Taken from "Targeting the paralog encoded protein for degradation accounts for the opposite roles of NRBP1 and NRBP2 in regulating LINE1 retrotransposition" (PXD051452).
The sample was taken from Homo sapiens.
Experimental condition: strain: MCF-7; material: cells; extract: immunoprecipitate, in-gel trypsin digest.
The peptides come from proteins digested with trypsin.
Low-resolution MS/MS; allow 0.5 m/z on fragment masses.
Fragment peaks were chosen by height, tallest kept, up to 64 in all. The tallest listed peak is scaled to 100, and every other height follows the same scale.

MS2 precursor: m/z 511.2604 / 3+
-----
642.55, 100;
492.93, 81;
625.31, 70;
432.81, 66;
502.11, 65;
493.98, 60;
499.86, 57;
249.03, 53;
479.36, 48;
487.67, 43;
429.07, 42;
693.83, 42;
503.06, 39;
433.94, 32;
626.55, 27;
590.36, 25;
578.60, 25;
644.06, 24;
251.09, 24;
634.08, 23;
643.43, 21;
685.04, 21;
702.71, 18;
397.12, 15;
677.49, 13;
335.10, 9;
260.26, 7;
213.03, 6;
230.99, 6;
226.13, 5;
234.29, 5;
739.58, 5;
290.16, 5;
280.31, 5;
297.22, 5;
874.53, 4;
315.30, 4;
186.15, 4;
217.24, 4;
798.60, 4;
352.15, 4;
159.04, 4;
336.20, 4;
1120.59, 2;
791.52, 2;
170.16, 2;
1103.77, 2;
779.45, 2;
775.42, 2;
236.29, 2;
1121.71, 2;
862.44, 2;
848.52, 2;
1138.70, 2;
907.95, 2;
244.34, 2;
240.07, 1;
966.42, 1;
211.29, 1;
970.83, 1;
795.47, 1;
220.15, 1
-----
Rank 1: (ac)-MAALAEEQTEVAVK
Est. probability: 80%
Next best: none found
Fragment annotation: 1103.77 is y10, 429.07 is b4, 644.06 is b12²⁺, 693.83 is b13²⁺, 217.24 is a2